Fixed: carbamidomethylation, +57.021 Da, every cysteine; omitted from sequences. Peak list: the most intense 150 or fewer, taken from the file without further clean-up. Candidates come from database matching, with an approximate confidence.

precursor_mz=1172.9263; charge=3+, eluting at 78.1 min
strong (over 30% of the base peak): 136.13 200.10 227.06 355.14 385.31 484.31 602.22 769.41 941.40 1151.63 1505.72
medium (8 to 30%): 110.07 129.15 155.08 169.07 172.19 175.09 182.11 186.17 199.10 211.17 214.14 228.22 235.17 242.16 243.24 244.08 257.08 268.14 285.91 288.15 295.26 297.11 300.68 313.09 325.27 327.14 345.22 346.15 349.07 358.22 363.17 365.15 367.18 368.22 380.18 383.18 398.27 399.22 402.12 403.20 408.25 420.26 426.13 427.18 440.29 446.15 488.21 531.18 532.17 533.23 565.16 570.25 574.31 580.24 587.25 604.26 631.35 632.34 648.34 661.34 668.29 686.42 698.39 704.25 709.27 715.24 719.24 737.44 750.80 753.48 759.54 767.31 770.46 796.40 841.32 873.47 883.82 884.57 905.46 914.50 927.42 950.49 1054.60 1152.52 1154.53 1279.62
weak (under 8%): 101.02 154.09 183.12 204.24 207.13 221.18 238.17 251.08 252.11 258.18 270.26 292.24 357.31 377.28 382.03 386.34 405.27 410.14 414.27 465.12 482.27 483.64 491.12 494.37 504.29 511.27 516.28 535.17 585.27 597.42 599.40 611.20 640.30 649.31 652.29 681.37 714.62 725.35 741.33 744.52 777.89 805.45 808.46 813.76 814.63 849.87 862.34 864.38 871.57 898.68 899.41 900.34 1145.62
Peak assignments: 101.02 -> a1, 110.07 -> imm. H, 136.13 -> imm. Y, 175.09 -> y1, 200.10 -> b2, 270.26 -> y2-H2O, 288.15 -> y2, 346.15 -> b3-NH3, 363.17 -> b3, 367.18 -> y3-H2O, 368.22 -> y3-NH3, 385.31 -> y3, 386.34 -> y3 M+1, 402.12 -> b4-H2O, 420.26 -> b4, 484.31 -> y4, 531.18 -> b5-NH3, 597.42 -> y5, 602.22 -> b6-NH3, 681.37 -> y6-NH3, 698.39 -> y6, 753.48 -> y14^2, 769.41 -> y7, 770.46 -> y7 M+1, 884.57 -> y8, 905.46 -> b16-H2O^2 or y24^3, 914.50 -> b16^2, 941.40 -> y9, 950.49 -> b9, 1054.60 -> y10, 1151.63 -> y11, 1152.52 -> y11 M+1, 1279.62 -> y12 or b23-H2O^2, 1505.72 -> y14
Proposed peptide: QAYGQALAM[Oxidation]YHGQTYQIAPEQPLGDATIVPIR (confidence 99%)
Mods: oxidation on M9
Intensity explained: 39%

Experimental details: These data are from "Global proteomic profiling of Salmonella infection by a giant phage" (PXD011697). The sample was prepared from Salmonella phage SPN3US. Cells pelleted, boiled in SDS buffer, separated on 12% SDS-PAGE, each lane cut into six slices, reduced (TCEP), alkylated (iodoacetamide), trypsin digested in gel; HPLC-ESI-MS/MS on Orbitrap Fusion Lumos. Sample conditions: material: cells; medium: M9CA medium with glucose. The digesting enzyme was trypsin. What were the spectra measured on? Orbitrap Fusion Lumos. Fragment masses are of low resolution, good to about 0.5 m/z.